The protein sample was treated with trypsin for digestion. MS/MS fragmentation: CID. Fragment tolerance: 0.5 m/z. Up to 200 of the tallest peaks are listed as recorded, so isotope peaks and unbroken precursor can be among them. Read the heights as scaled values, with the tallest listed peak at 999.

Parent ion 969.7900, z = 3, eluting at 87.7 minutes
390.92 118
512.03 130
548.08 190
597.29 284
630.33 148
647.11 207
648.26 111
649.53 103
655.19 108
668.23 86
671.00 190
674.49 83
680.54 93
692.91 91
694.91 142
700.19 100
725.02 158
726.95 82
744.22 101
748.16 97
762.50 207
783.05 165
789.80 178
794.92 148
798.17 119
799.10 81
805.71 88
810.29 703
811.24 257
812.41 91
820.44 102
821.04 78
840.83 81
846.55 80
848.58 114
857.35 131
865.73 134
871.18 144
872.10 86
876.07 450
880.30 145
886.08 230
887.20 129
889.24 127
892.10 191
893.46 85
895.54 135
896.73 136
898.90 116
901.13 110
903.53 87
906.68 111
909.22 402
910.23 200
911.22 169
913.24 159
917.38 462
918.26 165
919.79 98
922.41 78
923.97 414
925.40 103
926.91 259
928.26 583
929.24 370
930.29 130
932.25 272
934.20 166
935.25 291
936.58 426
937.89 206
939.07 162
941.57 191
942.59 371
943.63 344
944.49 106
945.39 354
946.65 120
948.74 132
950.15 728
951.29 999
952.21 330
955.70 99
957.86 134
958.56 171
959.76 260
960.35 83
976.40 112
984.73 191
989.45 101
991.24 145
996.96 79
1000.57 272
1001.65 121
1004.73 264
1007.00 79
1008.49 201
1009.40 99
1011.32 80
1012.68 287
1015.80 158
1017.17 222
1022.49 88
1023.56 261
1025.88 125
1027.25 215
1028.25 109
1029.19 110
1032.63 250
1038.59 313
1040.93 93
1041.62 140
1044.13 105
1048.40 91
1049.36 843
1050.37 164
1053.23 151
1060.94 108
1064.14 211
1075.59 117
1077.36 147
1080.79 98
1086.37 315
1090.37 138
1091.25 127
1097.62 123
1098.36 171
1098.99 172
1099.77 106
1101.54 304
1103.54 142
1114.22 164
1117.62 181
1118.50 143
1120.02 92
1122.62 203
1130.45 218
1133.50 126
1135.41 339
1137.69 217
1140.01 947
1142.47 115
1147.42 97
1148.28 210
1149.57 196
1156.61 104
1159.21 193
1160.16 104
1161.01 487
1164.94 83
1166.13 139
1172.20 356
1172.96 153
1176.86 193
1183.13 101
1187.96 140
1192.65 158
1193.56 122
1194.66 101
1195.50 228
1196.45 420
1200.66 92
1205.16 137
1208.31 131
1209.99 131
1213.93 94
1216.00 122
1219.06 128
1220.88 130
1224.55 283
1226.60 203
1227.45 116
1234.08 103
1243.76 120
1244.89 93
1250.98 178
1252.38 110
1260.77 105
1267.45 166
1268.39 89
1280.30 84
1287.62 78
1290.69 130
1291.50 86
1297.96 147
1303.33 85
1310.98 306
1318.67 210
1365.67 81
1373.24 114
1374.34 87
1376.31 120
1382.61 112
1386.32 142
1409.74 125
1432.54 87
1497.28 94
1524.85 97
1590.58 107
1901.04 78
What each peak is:
  647.11 y5
  810.29 y6 +Y
  909.22 y7 +V
  1008.49 y8 +V
  1098.36 y18++
  597.29 b5
  1135.41 b9
  950.15 b16++
  1049.36 b18++ +VV
  1310.98 b22++
  648.26 y5 isotope
  811.24 y6 isotope
  910.23 y7 isotope
  1009.40 y8 isotope
Best match: QLIIEDPYYGNDSDFEVVYQQCLR
Match confidence: 0.90
Mods: none
Molecular formula: C130H191N31O43S
Mass error: +1.7 ppm
Explained intensity: 13%
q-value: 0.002
Residues whose order the peaks leave open: Q1-E5, P7-Y9, G10-E16, Q20-C22, L23-R24